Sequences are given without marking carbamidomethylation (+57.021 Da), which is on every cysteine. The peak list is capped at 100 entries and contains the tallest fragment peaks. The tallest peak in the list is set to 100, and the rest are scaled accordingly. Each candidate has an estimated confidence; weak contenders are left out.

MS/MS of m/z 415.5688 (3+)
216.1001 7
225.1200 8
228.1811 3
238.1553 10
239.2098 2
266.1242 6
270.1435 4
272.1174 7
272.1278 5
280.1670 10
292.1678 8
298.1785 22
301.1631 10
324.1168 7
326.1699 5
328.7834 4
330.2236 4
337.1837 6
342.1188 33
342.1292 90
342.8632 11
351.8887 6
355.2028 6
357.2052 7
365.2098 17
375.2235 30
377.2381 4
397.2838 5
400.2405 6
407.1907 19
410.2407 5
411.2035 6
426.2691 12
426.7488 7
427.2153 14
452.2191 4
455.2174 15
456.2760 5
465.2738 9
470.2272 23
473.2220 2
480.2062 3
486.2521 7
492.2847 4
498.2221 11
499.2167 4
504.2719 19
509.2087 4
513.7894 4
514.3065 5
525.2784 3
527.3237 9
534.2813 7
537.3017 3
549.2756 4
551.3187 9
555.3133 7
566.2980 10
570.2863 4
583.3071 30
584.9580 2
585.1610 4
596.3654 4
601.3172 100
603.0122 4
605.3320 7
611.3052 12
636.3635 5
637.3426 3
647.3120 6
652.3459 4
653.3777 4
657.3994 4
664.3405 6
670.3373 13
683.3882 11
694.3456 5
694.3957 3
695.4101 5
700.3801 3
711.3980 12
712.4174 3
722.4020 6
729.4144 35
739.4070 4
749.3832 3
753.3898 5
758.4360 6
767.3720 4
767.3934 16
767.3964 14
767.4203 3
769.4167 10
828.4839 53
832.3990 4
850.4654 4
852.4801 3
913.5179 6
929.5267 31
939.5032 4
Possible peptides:
1) FAPTVKPEDLK (99%)
Modifications: none
Formula: C58H93N13O17
Precursor mass error: +2.7 ppm
Backbone bonds with an ion: 7 of 10
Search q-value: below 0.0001
Protein: Glutathione peroxidase (CCNA_01804, A0A0H3C8V1)
Protein positions: 143-153
Organism: Caulobacter vibrioides
Observed mass: 1243.685 Da
Annotation:
mz,ion
270.14,int. APT
280.17,int. PTV-H2O
298.18,int. PTV
301.16,y5++
324.12,int. PED-H2O
342.13,int. PED
342.86,y9+++
365.21,y6++
375.22,y3+
426.27,int. PTVK
465.27,y8++
470.23,int. KPED
486.25,y4-H2O+
504.27,y4+
513.79,y9++
583.31,y5-H2O+
601.32,y5+
711.40,y6-H2O+
729.41,y6+
828.48,y7+
929.53,y8+

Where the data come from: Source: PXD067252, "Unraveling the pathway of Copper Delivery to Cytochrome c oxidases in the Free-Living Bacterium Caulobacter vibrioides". Derived from Caulobacter vibrioides NA1000. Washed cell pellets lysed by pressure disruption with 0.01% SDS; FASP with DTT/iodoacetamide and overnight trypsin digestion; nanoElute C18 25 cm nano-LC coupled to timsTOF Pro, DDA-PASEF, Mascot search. Sample conditions: strain: NA1000; material: whole cells. Digestion was done with trypsin. Instrument | timsTOF Pro.